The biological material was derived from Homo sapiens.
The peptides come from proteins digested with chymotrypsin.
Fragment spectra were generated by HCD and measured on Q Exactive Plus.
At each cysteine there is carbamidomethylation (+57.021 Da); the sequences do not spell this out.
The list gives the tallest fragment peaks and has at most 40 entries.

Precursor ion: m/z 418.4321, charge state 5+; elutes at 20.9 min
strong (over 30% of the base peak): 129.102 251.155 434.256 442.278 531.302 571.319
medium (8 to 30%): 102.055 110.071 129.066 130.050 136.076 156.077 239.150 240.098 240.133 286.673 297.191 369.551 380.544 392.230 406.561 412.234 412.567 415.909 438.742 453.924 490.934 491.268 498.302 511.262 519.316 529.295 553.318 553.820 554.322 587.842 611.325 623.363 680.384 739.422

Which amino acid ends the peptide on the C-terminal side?
Histidine [H].

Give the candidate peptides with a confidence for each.
ASKEIAENALGKHKERIGH
Probability correct: 99%

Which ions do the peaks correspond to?
y1 = 156.077, y5 = 611.325, y6 = 739.422, y7²⁺ = 438.742, y9²⁺ = 531.302, y10²⁺ = 587.842, y10³⁺ = 392.230, y11²⁺ = 623.363, y11³⁺ = 415.909, y12²⁺ = 680.384, y12³⁺ = 453.924, b5 = 529.295, imm E = 102.055, imm H = 110.071

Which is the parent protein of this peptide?
Heterogeneous nuclear ribonucleoprotein H3 (HNRNPH3, P31942), residues 65 to 83.

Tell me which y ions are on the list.
y1, y5, y6, y7, y9, y10, y11 and y12.

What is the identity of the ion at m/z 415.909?
For m/z 415.909, the assignment is y11³⁺: the last 11 residues (ALGKHKERIGH), charge 3+.